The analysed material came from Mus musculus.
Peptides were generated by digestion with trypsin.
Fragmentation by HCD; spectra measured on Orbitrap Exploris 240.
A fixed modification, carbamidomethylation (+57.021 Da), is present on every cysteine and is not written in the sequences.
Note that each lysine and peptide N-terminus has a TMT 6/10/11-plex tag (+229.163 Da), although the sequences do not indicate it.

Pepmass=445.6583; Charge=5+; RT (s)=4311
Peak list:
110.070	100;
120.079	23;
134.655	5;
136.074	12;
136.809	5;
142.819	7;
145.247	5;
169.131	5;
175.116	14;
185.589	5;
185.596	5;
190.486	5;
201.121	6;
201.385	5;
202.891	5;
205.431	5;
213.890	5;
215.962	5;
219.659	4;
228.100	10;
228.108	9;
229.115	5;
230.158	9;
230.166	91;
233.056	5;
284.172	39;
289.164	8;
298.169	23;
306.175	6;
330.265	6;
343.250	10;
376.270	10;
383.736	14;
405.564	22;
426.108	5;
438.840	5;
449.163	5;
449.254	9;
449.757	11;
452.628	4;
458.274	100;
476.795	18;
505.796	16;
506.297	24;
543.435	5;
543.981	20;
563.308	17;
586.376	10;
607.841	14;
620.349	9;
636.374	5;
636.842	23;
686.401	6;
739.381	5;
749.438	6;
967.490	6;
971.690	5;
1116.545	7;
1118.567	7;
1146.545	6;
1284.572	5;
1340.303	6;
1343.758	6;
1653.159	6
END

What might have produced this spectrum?
* LDHKFDLMYAKR - almost certain

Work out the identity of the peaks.
175.116,y1
383.736,y4^2+
449.254,y5^2+
505.796,y6^2+
563.308,y7^2+
636.842,y8^2+
543.981,y9^3+
343.250,b1
458.274,b2
298.169,b3^2+
476.795,b4^2+
607.841,b6^2+
405.564,b6^3+
586.376,y3-17
749.438,y4-17
289.164,b3-18^2+
201.121,int. DL-28
229.115,int. DL
620.349,int. KFD
110.070,imm H
120.079,imm F
136.074,imm Y
230.166,intact tag